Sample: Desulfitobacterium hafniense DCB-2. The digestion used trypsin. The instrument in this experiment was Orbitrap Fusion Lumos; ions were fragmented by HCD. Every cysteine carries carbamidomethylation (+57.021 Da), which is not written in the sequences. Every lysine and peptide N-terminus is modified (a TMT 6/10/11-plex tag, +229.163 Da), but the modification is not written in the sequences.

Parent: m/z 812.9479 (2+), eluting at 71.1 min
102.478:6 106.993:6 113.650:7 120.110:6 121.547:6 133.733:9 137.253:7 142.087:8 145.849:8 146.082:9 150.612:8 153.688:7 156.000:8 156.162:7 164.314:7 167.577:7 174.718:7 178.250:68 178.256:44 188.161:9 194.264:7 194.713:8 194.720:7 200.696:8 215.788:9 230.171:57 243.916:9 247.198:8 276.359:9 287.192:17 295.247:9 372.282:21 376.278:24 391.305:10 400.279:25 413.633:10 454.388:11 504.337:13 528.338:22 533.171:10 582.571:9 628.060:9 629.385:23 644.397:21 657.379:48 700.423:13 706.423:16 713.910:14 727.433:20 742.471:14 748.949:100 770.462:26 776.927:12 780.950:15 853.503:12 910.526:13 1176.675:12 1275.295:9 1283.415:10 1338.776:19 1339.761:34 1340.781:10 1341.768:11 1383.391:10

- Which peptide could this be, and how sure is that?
  GIQELM(ox)GM(ox)QK
Reliability: 99%
Not ruled out: none

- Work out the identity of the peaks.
  230.17 -> intact tag, 287.19 -> b1, 372.28 -> a2, 376.28 -> y1, 400.28 -> b2, 504.34 -> y2, 528.34 -> b3, 629.39 -> a4, 644.40 -> y4-CH4SO, 657.38 -> b4, 742.47 -> a5, 770.46 -> b5, 780.95 -> precursor-CH4SO(2+), 853.50 -> b6-CH4SO, 910.53 -> b7-CH4SO